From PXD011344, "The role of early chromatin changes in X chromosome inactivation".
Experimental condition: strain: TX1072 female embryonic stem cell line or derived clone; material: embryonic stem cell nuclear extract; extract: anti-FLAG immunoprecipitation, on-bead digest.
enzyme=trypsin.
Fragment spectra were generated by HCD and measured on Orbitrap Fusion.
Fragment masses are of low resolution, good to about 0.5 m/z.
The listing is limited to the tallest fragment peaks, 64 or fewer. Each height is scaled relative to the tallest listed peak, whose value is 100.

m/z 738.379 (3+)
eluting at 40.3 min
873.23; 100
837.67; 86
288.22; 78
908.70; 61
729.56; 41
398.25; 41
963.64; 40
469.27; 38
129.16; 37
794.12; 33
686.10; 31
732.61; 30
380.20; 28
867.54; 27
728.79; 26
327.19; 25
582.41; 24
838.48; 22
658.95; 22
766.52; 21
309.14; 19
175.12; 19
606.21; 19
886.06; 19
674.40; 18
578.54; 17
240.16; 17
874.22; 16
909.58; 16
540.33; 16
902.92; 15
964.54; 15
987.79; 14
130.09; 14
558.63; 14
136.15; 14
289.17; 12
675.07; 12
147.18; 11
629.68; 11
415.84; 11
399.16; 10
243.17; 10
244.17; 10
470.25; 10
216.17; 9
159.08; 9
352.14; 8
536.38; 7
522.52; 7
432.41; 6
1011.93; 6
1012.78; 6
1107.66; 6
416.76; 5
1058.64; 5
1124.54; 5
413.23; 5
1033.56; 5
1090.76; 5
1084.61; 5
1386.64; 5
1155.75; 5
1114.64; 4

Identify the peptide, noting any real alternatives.
[Gln->pyro-Glu]-QQSAAASTDSKPIDASRLDLR (near certain, 99%)

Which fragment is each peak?
175.12: y1; 240.16: b2; 288.22: y2; 309.14: b3-H2O; 327.19: b3; 380.20: b4-H2O or y6++; 398.25: b4; 399.16: b4 iso1; 415.84: y7++; 469.27: b5; 470.25: b5 iso1; 540.33: b6; 578.54: y10++ or b12++; 582.41: y16+++; 606.21: y17+++; 629.68: y18+++; 658.95: y19+++; 686.10: y12++; 732.61: p-H2O+++; 794.12: y14++; 837.67: y15++; 873.23: y16++; 908.70: y17++; 963.64: b19++; 987.79: y19++; 1155.75: y10

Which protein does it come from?
Aminoacyl tRNA synthase complex-interacting multifunctional protein 1 (Aimp1, P31230), residues 136 to 156.